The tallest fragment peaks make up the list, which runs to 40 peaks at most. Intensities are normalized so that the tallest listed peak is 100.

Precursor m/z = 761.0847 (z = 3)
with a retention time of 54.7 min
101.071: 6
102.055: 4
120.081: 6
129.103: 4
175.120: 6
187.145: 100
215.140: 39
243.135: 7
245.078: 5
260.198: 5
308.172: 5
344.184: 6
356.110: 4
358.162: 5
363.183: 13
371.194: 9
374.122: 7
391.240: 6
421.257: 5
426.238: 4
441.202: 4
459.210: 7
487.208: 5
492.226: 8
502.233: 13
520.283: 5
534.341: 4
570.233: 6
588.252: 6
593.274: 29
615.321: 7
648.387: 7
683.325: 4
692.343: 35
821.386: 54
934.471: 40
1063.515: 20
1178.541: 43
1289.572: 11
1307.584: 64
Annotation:
* 260.20 = y2
* 344.18 = y6^2+
* 391.24 = b7^2+
* 129.10 = y1-H2O
* 101.07 = imm(Q)
* 102.06 = imm(E)
Call: KILSLEPLNIETENSDPQLK - 0.60

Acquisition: Organism(s): Saccharomyces cerevisiae. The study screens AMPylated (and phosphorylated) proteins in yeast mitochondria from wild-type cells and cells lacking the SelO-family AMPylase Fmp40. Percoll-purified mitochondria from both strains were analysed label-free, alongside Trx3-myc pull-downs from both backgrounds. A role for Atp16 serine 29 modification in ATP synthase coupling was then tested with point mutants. Experimental condition: material: mitochondria; genotype: wild type; method: Orbitrap Exploris 480, DDA positive mode. The peptides result from digestion with trypsin. Peptide fragmentation: HCD.